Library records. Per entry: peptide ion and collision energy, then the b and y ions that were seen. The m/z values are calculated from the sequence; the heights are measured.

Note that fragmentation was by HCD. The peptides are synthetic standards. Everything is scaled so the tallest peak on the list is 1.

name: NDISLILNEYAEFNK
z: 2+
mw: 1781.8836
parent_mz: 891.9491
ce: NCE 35
m_z: [147.113, 230.077, 261.156, 343.161, 408.224, 430.193, 537.267, 543.277, 608.304, 656.361, 771.367, 900.410, 1014.453, 1127.537, 1240.621, 1353.705, 1440.737]
intensity: [0.070, 1.000, 0.240, 0.680, 0.330, 0.270, 0.260, 0.120, 0.270, 0.070, 0.230, 0.120, 0.290, 0.420, 0.240, 0.080, 0.180]
ann: ["y1", "b2", "y2", "b3", "y3", "b4", "y4", "b5", "y5", "b6", "y6", "y7", "y8", "y9", "y10", "y11", "y12"]

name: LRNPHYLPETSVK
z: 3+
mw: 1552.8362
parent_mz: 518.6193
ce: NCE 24
m_z: [147.113, 309.677, 330.682, 384.235, 391.209, 434.261, 447.751, 560.799, 585.811, 611.322, 618.347, 654.838, 660.356, 704.373, 773.440, 781.410, 894.494, 936.504]
intensity: [0.098, 0.342, 0.146, 0.024, 0.780, 0.146, 0.829, 0.073, 0.024, 0.024, 0.219, 0.073, 1.000, 0.024, 0.268, 0.049, 0.073, 0.219]
ann: ["y1", "b5 2+", "y6 2+", "b3", "b6 2+", "y4", "b7 2+", "b9 2+", "y10 2+", "b10 2+", "b5", "b11 2+", "y6", "b12 2+", "y7", "b6", "b7", "y8"]

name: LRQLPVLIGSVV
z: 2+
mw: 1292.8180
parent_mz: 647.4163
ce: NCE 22
m_z: [118.086, 217.155, 304.187, 361.208, 410.774, 467.316, 474.292, 495.827, 511.335, 539.343, 587.376, 588.877, 707.456, 783.497, 820.540, 933.624, 990.646, 1077.678, 1176.746]
intensity: [0.069, 0.379, 0.069, 0.483, 0.103, 1.000, 0.310, 0.759, 0.310, 0.828, 0.172, 0.552, 0.276, 0.207, 0.552, 0.896, 0.207, 0.517, 0.069]
ann: ["y1", "y2", "y3", "y4", "b7 2+", "b8 2+", "y5", "b9 2+", "b4", "b10 2+", "y6", "b11 2+", "b6", "y8", "b7", "b8", "b9", "b10", "b11"]

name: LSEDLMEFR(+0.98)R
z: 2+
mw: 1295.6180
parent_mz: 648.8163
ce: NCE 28
m_z: [175.119, 201.123, 330.166, 332.204, 445.193, 479.272, 558.277, 608.315, 739.356, 852.440, 967.467, 1096.509, 1183.541]
intensity: [0.310, 0.450, 0.030, 0.140, 0.450, 0.360, 0.090, 0.590, 1.000, 0.310, 0.420, 0.300, 0.220]
ann: ["y1", "b2", "b3", "y2", "b4", "y3", "b5", "y4", "y5", "y6", "y7", "y8", "y9"]

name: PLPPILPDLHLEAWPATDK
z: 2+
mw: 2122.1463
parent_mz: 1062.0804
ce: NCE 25
m_z: [211.144, 308.197, 531.277, 631.418, 717.357, 788.394, 908.486, 957.012, 1013.554, 1280.663, 1492.743, 1592.884, 1605.827, 1815.964]
intensity: [0.030, 0.020, 0.070, 0.050, 0.010, 0.010, 0.010, 1.000, 0.010, 0.010, 0.080, 0.020, 0.010, 0.020]
ann: ["b2", "b3", "y5", "b6", "y6", "y7", "y16 2+", "y17 2+", "y18 2+", "y11", "y13", "b14", "y14", "y16"]

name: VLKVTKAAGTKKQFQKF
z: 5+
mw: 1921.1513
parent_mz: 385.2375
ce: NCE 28
m_z: [166.086, 213.160, 285.158, 294.181, 341.255, 371.213, 394.893, 413.235, 418.572, 422.240, 461.270, 477.282, 494.952, 527.806, 527.975, 556.317, 569.308, 570.674, 591.835, 627.354, 691.401, 697.367, 741.925, 791.459, 825.462]
intensity: [0.490, 0.060, 0.030, 0.250, 0.080, 0.030, 0.120, 0.130, 0.140, 0.060, 0.180, 0.090, 0.240, 0.080, 1.000, 0.370, 0.090, 0.580, 0.430, 0.480, 0.240, 0.090, 0.230, 0.040, 0.050]
ann: ["y1", "b2", "y4 2+", "y2", "b3", "y9 3+", "y10 3+", "y6 2+", "y11 3+", "y3", "y12 3+", "y7 2+", "y13 3+", "y8 2+", "y14 3+", "y9 2+", "y4", "y15 3+", "y10 2+", "y11 2+", "y12 2+", "y5", "y13 2+", "y14 2+", "y6"]